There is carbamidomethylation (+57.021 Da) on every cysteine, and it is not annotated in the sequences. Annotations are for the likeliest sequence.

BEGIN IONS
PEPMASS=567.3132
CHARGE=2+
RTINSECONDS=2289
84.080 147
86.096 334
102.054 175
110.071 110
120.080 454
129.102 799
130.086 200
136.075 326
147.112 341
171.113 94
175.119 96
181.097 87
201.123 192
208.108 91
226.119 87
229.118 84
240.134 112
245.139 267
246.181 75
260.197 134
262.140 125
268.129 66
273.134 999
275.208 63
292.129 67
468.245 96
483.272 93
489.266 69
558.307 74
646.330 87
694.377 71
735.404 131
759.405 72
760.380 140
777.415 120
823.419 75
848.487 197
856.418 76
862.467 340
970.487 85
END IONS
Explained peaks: 147.112 = y1+; 260.197 = y2+; 777.415 = y6+; 229.118 = b2+; 759.405 = b6+; 129.102 = y1-H2O+; 130.086 = y1-NH3+; 760.380 = y6-NH3+; 856.418 = b7-H2O+; 970.487 = b8-NH3+; 201.123 = a2+; 558.307 = precursor-H2O++; 84.080 = imm K-NH3; 86.096 = imm L/I
Likeliest peptide: DIKW(ox)LSDLK (prob. 0.70) or none of these (prob. 0.30)
Measured neutral mass: 1132.612 Da

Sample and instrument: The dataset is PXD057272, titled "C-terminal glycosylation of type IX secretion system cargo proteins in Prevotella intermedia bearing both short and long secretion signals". The material is from Prevotella intermedia ATCC 25611 = DSM 20706. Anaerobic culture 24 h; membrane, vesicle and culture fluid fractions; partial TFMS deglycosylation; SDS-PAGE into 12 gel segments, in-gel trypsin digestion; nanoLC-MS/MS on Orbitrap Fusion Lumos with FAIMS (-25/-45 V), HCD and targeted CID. Recorded for this sample: strain: ATCC 25611; medium: brain-heart infusion and tryptic soy broth with hemin, vitamin K and cysteine; time: 24 h growth. The protease used was trypsin. Measurements were performed with Orbitrap Fusion Lumos as the instrument.